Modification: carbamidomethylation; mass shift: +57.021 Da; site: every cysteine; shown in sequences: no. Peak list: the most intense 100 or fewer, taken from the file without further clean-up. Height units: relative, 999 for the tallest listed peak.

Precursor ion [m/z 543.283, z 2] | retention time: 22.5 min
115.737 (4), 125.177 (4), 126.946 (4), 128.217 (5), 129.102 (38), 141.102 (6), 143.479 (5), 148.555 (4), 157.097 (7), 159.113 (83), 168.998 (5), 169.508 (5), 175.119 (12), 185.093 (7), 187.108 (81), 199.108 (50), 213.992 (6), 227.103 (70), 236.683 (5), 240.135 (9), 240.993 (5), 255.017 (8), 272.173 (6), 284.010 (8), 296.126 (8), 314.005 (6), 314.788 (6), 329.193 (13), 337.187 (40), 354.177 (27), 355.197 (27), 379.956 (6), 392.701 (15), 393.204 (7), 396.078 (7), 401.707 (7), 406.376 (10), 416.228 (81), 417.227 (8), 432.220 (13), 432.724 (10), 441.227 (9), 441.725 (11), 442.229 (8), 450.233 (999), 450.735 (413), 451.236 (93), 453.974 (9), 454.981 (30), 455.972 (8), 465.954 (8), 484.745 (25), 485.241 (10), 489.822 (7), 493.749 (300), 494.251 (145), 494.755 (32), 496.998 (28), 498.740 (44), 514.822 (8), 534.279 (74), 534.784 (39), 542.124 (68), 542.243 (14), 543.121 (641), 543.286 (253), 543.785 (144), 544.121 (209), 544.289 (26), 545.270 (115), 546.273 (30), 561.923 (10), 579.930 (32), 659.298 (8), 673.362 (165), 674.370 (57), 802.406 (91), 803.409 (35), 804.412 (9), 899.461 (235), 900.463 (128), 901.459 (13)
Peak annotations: [(157.097, "internal SP-CO"), (159.113, "a2"), (175.119, "y1"), (185.093, "internal SP"), (187.108, "b2"), (199.108, "internal PE-CO"), (227.103, "internal PE"), (272.173, "y2"), (329.193, "y3"), (337.187, "y6²⁺"), (355.197, "internal PEK"), (392.701, "y7-H2O²⁺"), (393.204, "y7-H2O²⁺ M+1"), (401.707, "y7²⁺"), (416.228, "y4"), (441.227, "y8-H2O²⁺"), (441.725, "y8-NH3²⁺"), (442.229, "internal SPEK"), (450.233, "y8²⁺"), (450.735, "y8²⁺ M+1"), (451.236, "y8²⁺ M+2"), (484.745, "y9-H2O²⁺"), (485.241, "y9-NH3²⁺"), (493.749, "y9²⁺"), (494.251, "y9²⁺ M+1"), (494.755, "y9²⁺ M+2"), (534.279, "precursor-H2O²⁺"), (534.784, "precursor-H2O²⁺ M+1"), (543.286, "precursor²⁺"), (543.785, "precursor²⁺ M+1"), (544.289, "precursor²⁺ M+2"), (545.270, "y5"), (546.273, "y5 M+1"), (673.362, "y6"), (674.370, "y6 M+1"), (802.406, "y7"), (803.409, "y7 M+1"), (804.412, "y7 M+2"), (899.461, "y8"), (900.463, "y8 M+1"), (901.459, "y8 M+2")]
Call: VSPEKESGPR, probability 99%
Modifications: none; Theoretical neutral mass: 1084.5513 Da; Matched intensity: 75%; Bond coverage: 9 of 9; Protein match: Protocadherin-12 (PCDH12, Q9NPG4); Taxon: Homo sapiens; Measured neutral mass: 1084.551 Da; Stretches of unproven order: none

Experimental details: The origin of the sample is Homo sapiens. Enzymatic digestion was performed using trypsin. Frag. method: HCD.